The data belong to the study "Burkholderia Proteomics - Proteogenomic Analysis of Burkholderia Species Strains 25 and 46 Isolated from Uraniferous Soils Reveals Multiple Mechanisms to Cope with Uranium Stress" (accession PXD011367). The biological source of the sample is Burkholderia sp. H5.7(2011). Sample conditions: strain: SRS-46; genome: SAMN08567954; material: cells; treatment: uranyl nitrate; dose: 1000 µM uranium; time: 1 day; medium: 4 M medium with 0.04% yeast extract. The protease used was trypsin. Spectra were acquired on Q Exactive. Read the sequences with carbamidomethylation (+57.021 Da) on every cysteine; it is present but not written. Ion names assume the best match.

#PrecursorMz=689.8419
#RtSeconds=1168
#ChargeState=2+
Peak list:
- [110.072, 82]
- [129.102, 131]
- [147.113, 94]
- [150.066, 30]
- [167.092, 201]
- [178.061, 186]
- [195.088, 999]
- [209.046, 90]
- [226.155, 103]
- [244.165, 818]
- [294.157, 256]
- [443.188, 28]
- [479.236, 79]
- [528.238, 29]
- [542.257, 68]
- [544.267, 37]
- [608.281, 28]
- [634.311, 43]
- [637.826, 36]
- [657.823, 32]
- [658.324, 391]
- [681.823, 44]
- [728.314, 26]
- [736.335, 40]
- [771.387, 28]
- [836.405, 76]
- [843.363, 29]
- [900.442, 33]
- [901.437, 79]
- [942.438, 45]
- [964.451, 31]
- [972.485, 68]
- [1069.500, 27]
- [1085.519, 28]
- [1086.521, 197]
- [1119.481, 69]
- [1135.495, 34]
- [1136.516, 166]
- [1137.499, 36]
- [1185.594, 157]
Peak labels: Imm-H = 110.072; y1-H2O = 129.102; y1 = 147.113; a2 = 167.092; b2 = 195.088; y2-H2O = 226.155; y2 = 244.165; b3 = 294.157; internal-NAEQ = 443.188; b5 = 479.236; y5 = 544.267; b6 = 608.281; b7 = 736.335; y8 = 900.442; y10 = 1085.519
Rank 1: GHVNAEQVQGDPK
Estimated confidence: very strong
Chemical formula: C57H91N19O21
Share of listed intensity explained: 59%
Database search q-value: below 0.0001
Order taken from the database: G1-H2, N4-A5, Q9-D11